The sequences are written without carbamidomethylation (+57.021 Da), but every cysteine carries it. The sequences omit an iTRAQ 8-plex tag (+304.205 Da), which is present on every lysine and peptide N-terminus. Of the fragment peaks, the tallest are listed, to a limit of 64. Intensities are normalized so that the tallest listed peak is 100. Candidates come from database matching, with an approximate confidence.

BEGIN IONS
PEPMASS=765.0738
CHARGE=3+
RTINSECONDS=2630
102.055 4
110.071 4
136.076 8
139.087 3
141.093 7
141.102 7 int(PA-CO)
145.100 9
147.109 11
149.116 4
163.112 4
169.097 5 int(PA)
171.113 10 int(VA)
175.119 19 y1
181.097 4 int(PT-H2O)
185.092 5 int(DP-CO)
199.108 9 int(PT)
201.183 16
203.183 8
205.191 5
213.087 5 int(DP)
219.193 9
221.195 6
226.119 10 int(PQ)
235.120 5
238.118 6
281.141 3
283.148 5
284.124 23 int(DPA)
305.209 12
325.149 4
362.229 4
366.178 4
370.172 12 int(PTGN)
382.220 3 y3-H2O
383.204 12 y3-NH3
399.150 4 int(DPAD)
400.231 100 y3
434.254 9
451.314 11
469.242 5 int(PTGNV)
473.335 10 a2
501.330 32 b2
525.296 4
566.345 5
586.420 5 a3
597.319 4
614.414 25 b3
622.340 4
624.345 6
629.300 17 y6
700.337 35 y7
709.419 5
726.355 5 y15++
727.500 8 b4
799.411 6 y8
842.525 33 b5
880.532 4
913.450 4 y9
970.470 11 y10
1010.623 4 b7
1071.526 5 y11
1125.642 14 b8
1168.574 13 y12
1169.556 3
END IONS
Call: PVILDPADPTGNVAGGDPQR
P(correct): 0.99
Modified residues: only the fixed ones; Formula: C92[13C]7H161N28[15N]O33; Mass error: -0.9 ppm; Explained intensity: 70%; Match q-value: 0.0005; Residues the ladder does not order: P1-V2, P6-A7, G15-D17, P18-Q19

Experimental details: Sample species: Capra hircus. The sample: strain: Anhui white goat; material: ovary; itraq mix: prepubertal and pubertal ovaries. Digested with trypsin. Tandem mass spectra were obtained on Q Exactive HF.